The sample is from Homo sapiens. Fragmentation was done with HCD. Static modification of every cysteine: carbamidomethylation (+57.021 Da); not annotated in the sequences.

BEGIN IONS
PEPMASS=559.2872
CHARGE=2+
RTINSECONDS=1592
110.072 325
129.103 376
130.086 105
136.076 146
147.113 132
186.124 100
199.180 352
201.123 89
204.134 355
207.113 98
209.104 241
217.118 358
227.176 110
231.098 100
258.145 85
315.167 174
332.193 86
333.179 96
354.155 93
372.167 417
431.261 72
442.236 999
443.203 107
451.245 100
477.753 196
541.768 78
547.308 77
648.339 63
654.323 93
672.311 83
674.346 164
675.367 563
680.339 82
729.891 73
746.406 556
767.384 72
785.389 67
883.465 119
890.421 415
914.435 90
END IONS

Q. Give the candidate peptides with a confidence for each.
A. YAHAGATLEGK
Estimated probability: 99%

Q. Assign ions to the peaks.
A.
* 147.113 = y1 +K
* 204.134 = y2 +G
* 333.179 = y3 +E
* 547.308 = y5 +TL
* 675.367 = y7 +GA
* 746.406 = y8 +A
* 883.465 = y9 +H
* 442.236 = y9++
* 477.753 = y10++ +A
* 372.167 = b3 +YAH
* 443.203 = b4 +A
* 672.311 = b7 +GAT
* 785.389 = b8 +L
* 914.435 = b9 +E
* 129.103 = y1-H2O
* 130.086 = y1-NH3
* 186.124 = y2-H2O
* 315.167 = y3-H2O
* 354.155 = b3-H2O
* 767.384 = b8-H2O
* 207.113 = a2
* 209.104 = internal-AH
* 110.072 = imm H
* 136.076 = imm Y

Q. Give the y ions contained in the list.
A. y1, y2, y3, y5, y7, y8, y9 and y10.

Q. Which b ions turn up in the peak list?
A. b3, b4, b7, b8 and b9.

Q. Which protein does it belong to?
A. Kelch-like protein 22 (KLHL22, Q53GT1), residues 437 to 447.